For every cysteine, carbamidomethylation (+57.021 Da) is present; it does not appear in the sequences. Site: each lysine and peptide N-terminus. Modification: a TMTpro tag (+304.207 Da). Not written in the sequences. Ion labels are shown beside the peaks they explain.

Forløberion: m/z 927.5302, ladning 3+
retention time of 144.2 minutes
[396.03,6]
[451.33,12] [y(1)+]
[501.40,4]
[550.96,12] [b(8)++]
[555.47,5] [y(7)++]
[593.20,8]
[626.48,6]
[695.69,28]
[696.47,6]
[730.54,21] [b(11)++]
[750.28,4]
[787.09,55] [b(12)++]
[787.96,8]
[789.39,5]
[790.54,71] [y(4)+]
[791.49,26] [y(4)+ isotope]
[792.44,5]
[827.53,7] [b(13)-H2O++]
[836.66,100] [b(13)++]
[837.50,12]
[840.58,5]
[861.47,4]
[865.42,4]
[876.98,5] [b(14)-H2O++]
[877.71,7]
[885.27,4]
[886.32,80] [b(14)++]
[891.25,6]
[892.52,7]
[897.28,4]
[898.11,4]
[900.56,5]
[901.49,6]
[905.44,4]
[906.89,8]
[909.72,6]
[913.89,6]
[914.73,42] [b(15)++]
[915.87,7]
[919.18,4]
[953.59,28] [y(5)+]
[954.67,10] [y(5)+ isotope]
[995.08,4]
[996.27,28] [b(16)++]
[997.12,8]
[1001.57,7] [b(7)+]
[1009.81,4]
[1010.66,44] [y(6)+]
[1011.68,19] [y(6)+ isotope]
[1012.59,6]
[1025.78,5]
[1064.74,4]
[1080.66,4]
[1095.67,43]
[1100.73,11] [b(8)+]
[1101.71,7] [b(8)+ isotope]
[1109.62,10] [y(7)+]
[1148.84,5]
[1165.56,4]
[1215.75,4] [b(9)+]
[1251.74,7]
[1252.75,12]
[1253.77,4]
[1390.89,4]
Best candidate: VGDQILAVDDEIVVGYPIEK, 0.90
Chemical formula: C114[13C]14H208N24[15N]4O39 | Calculated monoisotopic mass: 2779.5505 Da | Explained intensity: 67% | Bonds covered: 10 of 19 | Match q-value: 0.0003 | Source protein: Multiple PDZ domain protein (MPDZ, O75970) | Residues: 1525-1544 | Organism: Homo sapiens

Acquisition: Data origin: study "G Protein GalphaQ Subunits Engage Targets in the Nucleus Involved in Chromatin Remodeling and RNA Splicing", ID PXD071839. The material is from Homo sapiens. Sample details: strain: HEK293A; material: cells; extract: streptavidin pulldown of biotinylated proteins; multiplexed conditions: Galphaq(Q209L)-TurboID, Galphaq(wild type)-TurboID, TurboID-CaaX control. The digesting enzyme was trypsin. MS/MS on Orbitrap Fusion, fragmentation by CID. Fragment m/z values are accurate only to about 0.5.